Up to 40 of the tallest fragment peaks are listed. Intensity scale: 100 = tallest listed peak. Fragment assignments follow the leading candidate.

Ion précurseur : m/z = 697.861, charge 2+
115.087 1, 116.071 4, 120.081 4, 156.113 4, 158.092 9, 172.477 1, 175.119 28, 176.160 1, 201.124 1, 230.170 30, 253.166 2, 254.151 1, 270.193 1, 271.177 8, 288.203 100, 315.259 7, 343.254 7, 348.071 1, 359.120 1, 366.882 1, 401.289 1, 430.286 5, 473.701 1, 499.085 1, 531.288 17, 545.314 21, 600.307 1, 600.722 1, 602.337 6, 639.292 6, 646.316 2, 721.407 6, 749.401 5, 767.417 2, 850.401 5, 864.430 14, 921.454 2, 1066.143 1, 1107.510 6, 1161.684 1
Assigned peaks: y1 (175.119); y2 (288.203); y5 (531.288); y6 (646.316); y8 (850.401); b1 (343.254); b2 (430.286); b3 (545.314); b4 (602.337); b5 (749.401); b6 (864.430); b7 (921.454); b9 (1107.510); y1-NH3 (158.092); y2-H2O (270.193); y2-NH3 (271.177); a1 (315.259); a5 (721.407); int N[+0.9840]GAD (359.120); imm(F) (120.081); whole tag (230.170)
Rank 1: [+229.1629]-LSDGFN[+0.9840]GADLR, near certain, 99%
Mods: a TMT 6/10/11-plex tag on the N-terminus and deamidation on N6
Formula: C57[13C]4H96N15[15N]O21
Calculated monoisotopic mass: 1393.7040 Da
Explained intensity: 89%
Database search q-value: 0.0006
Source protein: 26S proteasome regulatory subunit 10B (Psmc6, P62334)
Protein positions: 334-344

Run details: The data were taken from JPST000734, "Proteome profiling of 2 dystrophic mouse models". Taxon: Mus musculus. The sample: strain: C57BL/6 background; material: tibialis anterior muscle; health: mixed: healthy and Duchenne muscular dystrophy models; multiplexed genotypes: wild type, mdx, mdx52 (3 mice each); fraction: IEF fraction 02. Protein digestion was performed with trypsin. Which instrument and fragmentation? Q Exactive and HCD.